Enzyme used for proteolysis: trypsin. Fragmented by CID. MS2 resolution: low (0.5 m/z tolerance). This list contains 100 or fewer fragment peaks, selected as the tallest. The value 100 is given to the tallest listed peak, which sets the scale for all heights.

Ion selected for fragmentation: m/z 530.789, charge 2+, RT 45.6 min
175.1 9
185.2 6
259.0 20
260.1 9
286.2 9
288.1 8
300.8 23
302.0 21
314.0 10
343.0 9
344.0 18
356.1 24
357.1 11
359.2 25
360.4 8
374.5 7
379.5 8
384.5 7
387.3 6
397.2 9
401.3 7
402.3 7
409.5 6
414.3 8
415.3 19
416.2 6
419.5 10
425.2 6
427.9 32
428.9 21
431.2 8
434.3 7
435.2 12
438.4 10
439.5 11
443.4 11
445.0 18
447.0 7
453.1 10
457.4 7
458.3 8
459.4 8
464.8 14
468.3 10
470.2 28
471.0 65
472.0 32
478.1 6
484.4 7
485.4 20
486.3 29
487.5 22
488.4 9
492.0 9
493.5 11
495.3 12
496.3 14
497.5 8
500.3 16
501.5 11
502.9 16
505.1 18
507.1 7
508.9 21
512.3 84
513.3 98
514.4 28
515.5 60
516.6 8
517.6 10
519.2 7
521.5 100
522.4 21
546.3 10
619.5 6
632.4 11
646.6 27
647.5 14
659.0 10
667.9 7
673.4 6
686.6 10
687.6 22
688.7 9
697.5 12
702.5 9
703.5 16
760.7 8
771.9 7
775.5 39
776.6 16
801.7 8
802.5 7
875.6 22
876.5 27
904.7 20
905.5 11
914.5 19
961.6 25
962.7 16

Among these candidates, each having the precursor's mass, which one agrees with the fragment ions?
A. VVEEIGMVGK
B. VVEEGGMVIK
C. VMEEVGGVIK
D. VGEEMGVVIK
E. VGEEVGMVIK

Option D: VGEEMGVVIK. For the b and y ions, the match counts are 4 for A, 8 for B, 10 for C, 15 for D and 13 for E.

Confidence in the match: 0.99
Labelled peaks: 458.3 = y4 | 515.5 = y5 | 646.6 = y6 | 775.5 = y7 | 904.7 = y8 | 961.6 = y9 | 286.2 = b3 | 415.3 = b4 | 546.3 = b5 | 702.5 = b7 | 914.5 = b9 | 397.2 = b4-H2O | 387.3 = a4 | 521.5 = precursor-H2O++ | 416.2 = b4 isotope | 516.6 = y5 isotope | 647.5 = y6 isotope | 776.6 = y7 isotope | 962.7 = y9 isotope